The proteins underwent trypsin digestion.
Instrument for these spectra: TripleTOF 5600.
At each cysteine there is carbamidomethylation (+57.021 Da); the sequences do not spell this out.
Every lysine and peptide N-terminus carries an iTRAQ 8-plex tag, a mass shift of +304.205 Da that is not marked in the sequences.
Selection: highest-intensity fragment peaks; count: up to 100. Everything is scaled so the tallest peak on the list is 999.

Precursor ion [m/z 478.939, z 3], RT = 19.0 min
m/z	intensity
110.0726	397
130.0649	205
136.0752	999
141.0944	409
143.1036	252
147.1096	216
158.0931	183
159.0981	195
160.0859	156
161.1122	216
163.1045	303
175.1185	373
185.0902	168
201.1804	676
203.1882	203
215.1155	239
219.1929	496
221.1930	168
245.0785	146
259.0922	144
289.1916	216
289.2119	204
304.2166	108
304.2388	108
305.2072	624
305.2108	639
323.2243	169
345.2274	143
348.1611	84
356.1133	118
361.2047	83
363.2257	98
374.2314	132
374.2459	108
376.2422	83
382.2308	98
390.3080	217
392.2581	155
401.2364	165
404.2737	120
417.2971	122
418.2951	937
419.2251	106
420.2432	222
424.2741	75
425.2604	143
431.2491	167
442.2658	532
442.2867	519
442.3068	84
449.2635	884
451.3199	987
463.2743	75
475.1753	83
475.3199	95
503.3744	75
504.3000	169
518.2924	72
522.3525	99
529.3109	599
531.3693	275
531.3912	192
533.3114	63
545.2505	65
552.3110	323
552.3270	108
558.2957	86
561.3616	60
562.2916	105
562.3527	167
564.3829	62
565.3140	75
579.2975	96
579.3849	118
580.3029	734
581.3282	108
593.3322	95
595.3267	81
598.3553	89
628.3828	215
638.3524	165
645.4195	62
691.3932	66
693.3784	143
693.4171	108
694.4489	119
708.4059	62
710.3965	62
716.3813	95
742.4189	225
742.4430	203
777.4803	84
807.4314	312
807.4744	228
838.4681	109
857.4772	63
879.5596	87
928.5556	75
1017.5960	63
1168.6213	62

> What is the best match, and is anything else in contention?
SGMLNVSPIGR, very high, 99%

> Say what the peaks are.
y1-NH3: 158.0931
y1: 175.1185
y2-NH3: 215.1155
cleaved tag: 305.2108
y3: 345.2274
b2-H2O: 431.2491
b2: 449.2635
y5: 529.3109
a3: 552.3110
b3-H2O: 562.2916
b3: 580.3029
y6: 628.3828
b4: 693.3784
y7: 742.4189
b5: 807.4314
y8-NH3: 838.4681